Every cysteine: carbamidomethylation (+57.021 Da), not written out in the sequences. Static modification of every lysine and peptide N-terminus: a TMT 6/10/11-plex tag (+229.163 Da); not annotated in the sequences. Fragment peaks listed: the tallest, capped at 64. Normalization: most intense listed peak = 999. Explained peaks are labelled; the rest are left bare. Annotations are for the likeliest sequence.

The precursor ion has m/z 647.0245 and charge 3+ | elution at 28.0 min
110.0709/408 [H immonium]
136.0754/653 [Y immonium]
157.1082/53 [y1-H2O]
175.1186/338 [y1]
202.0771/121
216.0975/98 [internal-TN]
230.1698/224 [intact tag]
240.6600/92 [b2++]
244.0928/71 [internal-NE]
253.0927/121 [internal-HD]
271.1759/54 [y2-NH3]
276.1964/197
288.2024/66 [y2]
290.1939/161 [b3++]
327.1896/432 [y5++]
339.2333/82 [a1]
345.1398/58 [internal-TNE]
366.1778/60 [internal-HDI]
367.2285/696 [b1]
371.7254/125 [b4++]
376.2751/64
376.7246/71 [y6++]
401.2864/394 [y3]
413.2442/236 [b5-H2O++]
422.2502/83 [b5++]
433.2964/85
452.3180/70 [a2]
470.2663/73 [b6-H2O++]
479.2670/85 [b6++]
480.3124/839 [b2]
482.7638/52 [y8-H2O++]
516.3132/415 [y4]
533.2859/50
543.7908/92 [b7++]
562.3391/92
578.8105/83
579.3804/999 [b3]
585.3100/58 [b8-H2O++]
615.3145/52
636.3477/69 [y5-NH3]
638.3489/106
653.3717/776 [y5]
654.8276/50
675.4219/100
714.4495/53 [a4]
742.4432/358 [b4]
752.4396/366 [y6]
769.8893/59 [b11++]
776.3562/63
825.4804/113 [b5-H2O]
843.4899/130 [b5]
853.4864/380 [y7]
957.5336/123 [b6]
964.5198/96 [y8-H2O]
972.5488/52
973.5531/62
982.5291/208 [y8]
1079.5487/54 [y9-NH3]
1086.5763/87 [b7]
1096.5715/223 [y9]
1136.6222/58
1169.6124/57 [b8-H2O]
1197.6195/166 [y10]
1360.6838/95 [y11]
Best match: HIVYTNETVHDILR, probability 99%
Formula: C84[13C]4H140N23[15N]O25
Monoisotopic mass: 1938.0526 Da
Precursor mass error: -0.5 ppm
Matched intensity: 90%
Bonds covered: 13 of 13
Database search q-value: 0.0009
Cleavage: one end was not made by the enzyme

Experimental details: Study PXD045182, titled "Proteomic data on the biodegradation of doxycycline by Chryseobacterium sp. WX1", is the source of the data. The sample under study is from Chryseobacterium sp. P567. Conditions of this sample: strain: WX1; material: cells; time: 24 h; medium: doxycycline degradation medium. Peptides were generated by digestion with trypsin. For these measurements the instrument was Orbitrap Exploris 480 and fragmentation was done by HCD.